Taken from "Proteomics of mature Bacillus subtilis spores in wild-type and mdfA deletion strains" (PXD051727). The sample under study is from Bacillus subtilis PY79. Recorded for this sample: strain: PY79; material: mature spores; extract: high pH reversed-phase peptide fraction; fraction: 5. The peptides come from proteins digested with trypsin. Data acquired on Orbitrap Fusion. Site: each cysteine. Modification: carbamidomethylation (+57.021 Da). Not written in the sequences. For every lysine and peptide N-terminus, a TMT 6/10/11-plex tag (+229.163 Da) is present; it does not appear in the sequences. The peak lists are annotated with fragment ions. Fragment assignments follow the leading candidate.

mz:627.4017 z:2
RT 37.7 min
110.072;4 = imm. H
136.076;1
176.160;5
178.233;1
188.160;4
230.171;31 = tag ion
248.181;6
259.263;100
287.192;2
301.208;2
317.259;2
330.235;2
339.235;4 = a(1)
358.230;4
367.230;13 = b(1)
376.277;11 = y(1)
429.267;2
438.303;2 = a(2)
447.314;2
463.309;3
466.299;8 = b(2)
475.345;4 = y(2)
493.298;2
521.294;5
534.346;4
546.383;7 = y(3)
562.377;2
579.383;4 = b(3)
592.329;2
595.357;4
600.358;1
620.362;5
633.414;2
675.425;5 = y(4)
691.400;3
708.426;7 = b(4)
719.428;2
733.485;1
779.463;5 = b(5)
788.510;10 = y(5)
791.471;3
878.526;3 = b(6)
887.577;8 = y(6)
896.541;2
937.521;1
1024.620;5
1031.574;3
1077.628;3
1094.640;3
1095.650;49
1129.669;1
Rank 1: HVLEAVK
ID confidence: 0.99
Close rivals: n/a
Modified residues: only the fixed ones
Chemical formula: C52[13C]8H102N12[15N]2O14
Precursor error: -1.6 ppm
Explained intensity: 34%
Bond coverage: 6 of 6
Protein: Uncharacterized protein YjcH (yjcH, O31630)